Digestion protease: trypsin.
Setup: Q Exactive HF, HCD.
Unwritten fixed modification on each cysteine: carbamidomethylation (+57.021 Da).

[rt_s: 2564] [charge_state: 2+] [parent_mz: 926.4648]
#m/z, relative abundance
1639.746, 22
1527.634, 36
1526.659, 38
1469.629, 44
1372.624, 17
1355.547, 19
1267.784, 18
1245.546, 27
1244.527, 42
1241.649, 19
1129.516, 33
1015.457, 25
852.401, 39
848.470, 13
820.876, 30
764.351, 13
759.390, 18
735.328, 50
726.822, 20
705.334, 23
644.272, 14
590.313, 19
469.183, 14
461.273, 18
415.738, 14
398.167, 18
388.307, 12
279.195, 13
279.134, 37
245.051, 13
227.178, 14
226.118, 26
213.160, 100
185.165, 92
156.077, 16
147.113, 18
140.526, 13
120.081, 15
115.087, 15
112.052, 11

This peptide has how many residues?
Peptide length = 16 residues.

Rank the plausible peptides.
IVLGPQDNYFDENSIK
Confidence: probable, 90%

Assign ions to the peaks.
120.081 = Imm-F, 147.113 = y1, 185.165 = a2, 213.160 = b2, 226.118 = internal-PQ, 398.167 = internal-GPQD, 461.273 = y4, 590.313 = y5, 705.334 = y6, 726.822 = y12-NH3++, 735.328 = y12++, 852.401 = y7, 1015.457 = y8, 1129.516 = y9, 1244.527 = y10, 1355.547 = y11-NH3, 1372.624 = y11, 1469.629 = y12, 1526.659 = y13, 1639.746 = y14

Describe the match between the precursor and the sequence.
The m/z calculates to 926.4598, so the error is +5.4 ppm.

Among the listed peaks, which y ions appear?
y1, y4, y5, y6, y7, y8, y9, y10, y11, y12, y13 and y14.

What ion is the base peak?
The signal at m/z 213.160 corresponds to b2, namely the first 2 residues (IV), charge 1+.

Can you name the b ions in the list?
b2.